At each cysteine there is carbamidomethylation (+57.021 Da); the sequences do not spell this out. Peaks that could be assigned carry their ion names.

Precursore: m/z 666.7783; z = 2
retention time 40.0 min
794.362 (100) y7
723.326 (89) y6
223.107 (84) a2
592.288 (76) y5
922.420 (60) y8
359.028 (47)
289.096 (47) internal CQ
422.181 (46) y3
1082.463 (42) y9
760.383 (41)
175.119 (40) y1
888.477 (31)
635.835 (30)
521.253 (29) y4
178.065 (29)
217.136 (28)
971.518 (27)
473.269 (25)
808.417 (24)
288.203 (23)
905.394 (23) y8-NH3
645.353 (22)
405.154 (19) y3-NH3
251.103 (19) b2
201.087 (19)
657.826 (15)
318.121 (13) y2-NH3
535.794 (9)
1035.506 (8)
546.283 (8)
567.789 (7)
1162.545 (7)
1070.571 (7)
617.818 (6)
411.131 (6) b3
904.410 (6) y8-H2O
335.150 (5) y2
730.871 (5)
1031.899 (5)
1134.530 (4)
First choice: SYCQAMAVSCR
Estimated confidence: 99%
Next best: none in contention
Chemical formula: C52H85N17O18S3; Precursor mass error: -0.0 ppm; Intensity explained: 62%; Cleavages seen: 9 of 10; From protein: LOW QUALITY PROTEIN: complement factor I (cfi, A0ABM3EF61); Position in protein: 162-172; Precursor neutral mass: 1331.542 Da; Specificity: one end was not made by the enzyme; Residues the ladder does not order: S1-Y2

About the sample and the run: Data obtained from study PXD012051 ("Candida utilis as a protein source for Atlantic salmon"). organism=Salmo salar. Sample conditions: material: blood plasma. Digested with trypsin. Acquisition instrument: Q Exactive.